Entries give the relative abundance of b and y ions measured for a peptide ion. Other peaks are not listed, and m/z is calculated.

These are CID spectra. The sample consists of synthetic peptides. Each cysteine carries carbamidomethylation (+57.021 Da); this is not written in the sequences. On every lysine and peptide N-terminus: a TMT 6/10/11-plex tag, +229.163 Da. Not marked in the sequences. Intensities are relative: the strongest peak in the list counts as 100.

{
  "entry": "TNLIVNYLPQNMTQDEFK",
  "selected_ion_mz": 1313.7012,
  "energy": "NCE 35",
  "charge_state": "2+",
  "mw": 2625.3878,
  "peaks": [[376.276,2,"y1+"],[445.261,7,"b2+"],[523.344,5,"y2+"],[558.345,18,"b3+"],[652.387,17,"y3+"],[671.429,26,"b4+"],[767.414,6,"y4+"],[770.497,23,"b5+"],[884.540,28,"b6+"],[895.472,1,"y5+"],[996.520,7,"y6+"],[1047.604,50,"b7+"],[1091.574,1,"y16++"],[1127.560,6,"y7+"],[1160.688,76,"b8+"],[1241.603,7,"y8+"],[1257.740,1,"b9+"],[1369.662,2,"y9+"],[1385.799,1,"b10+"],[1466.715,100,"y10+"],[1499.842,2,"b11+"],[1579.799,16,"y11+"],[1630.882,2,"b12+"],[1742.862,6,"y12+"],[1856.905,11,"y13+"],[1859.989,4,"b14+"],[1955.973,9,"y14+"],[1975.016,7,"b15+"]]
}

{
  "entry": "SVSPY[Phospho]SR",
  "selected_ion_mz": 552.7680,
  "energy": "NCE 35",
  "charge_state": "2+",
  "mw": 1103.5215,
  "peaks": [[175.119,12,"y1+"],[262.151,3,"y2+"],[301.620,2,"y4++"],[317.202,19,"b1+"],[345.136,16,"y5++"],[394.671,2,"y6++"],[416.271,34,"b2+"],[503.303,100,"b3+"],[505.181,10,"y3+"],[600.355,2,"b4+"],[602.233,22,"y4+"],[689.265,40,"y5+"],[788.334,13,"y6+"],[843.385,13,"b5+"],[930.417,19,"b6+"]]
}

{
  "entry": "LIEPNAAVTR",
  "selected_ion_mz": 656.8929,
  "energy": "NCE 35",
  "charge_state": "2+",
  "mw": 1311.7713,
  "peaks": [[259.158,5,"y5++"],[276.167,2,"y2+"],[316.180,1,"y6++"],[343.254,42,"b1+"],[375.235,1,"y3+"],[429.227,2,"y8++"],[446.272,3,"y4+"],[456.338,32,"b2+"],[517.309,4,"y5+"],[585.381,82,"b3+"],[631.352,2,"y6+"],[682.434,1,"b4+"],[728.405,100,"y7+"],[796.477,9,"b5+"],[857.448,36,"y8+"],[867.514,10,"b6+"],[938.551,21,"b7+"],[970.532,61,"y9+"],[1037.619,17,"b8+"],[1138.667,10,"b9+"]]
}

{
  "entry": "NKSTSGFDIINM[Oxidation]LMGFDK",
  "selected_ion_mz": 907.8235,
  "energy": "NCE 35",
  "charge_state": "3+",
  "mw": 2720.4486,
  "peaks": [[344.213,2,"b1+"],[376.276,41,"y1+"],[445.279,2,"b4++"],[488.795,4,"b5++"],[491.303,20,"y2+"],[517.306,4,"b6++"],[543.780,2,"y7++"],[590.840,6,"b7++"],[600.801,4,"y8++"],[638.371,22,"y3+"],[648.353,94,"b8++"],[657.343,4,"y9++"],[695.393,90,"y4+"],[701.471,4,"b2+"],[704.895,75,"b9++"],[713.885,4,"y10++"],[761.438,73,"b10++"],[771.399,4,"y11++"],[788.503,4,"b3+"],[818.459,100,"b11++"],[826.433,67,"y5+"],[844.933,8,"y12++"],[873.444,6,"y13++"],[889.551,49,"b4+"],[891.977,39,"b12++"],[916.960,25,"y14++"],[939.517,39,"y6+"],[948.519,84,"b13++"],[967.484,4,"y15++"],[976.583,6,"b5+"],[1011.000,12,"y16++"],[1014.039,65,"b14++"],[1033.604,4,"b6+"],[1042.550,25,"b15++"],[1086.552,12,"y7+"],[1116.084,27,"b16++"],[1173.597,29,"b17++"],[1180.673,6,"b7+"],[1189.629,4,"y17++"],[1200.595,25,"y8+"],[1295.700,12,"b8+"],[1313.679,10,"y9+"],[1408.784,10,"b9+"],[1426.764,8,"y10+"],[1521.868,10,"b10+"],[1635.911,2,"b11+"]]
}

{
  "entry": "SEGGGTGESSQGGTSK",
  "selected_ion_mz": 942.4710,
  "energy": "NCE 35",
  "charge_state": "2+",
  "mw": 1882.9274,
  "peaks": [[317.202,20,"b1+"],[376.276,34,"y1+"],[446.245,36,"b2+"],[463.308,32,"y2+"],[503.266,5,"b3+"],[560.288,33,"b4+"],[564.355,19,"y3+"],[583.796,6,"y10++"],[617.309,28,"b5+"],[621.377,5,"y4+"],[634.320,5,"y11++"],[678.398,100,"y5+"],[718.357,22,"b6+"],[775.378,43,"b7+"],[806.457,20,"y6+"],[893.489,61,"y7+"],[904.421,96,"b8+"],[980.521,73,"y8+"],[991.453,28,"b9+"],[1078.485,15,"b10+"],[1109.564,11,"y9+"],[1166.585,13,"y10+"],[1206.544,38,"b11+"],[1263.565,57,"b12+"],[1267.633,16,"y11+"],[1320.587,19,"b13+"],[1324.654,50,"y12+"],[1381.676,33,"y13+"],[1421.634,20,"b14+"],[1438.697,92,"y14+"],[1508.666,21,"b15+"],[1567.740,20,"y15+"]]
}

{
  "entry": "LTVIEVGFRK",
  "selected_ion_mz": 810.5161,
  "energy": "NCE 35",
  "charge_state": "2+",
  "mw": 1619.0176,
  "peaks": [[343.254,33,"b1+"],[376.276,100,"y1+"],[418.271,10,"y5++"],[444.302,31,"b2+"],[482.793,4,"y6++"],[532.377,15,"y2+"],[539.335,2,"y7++"],[543.370,60,"b3+"],[588.869,13,"y8++"],[622.882,37,"b9++"],[639.393,29,"y9++"],[656.454,50,"b4+"],[679.445,17,"y3+"],[736.467,63,"y4+"],[785.497,98,"b5+"],[835.535,75,"y5+"],[884.565,40,"b6+"],[941.587,15,"b7+"],[964.578,62,"y6+"],[1077.662,63,"y7+"],[1088.655,8,"b8+"],[1176.730,33,"y8+"],[1244.756,65,"b9+"],[1277.778,75,"y9+"]]
}

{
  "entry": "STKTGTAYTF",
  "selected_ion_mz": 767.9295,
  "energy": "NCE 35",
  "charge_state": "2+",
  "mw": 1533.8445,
  "peaks": [[267.134,2,"y2+"],[317.202,2,"b1+"],[418.250,1,"b2+"],[467.292,4,"b5++"],[517.816,25,"b6++"],[553.335,62,"b7++"],[602.282,1,"y5+"],[609.832,3,"y9++"],[634.866,100,"b8++"],[685.390,47,"b9++"],[775.508,2,"b3+"],[876.555,2,"b4+"],[933.577,2,"b5+"],[1034.625,4,"b6+"],[1105.662,6,"b7+"],[1117.609,2,"y8+"],[1218.657,3,"y9+"],[1268.725,3,"b8+"]]
}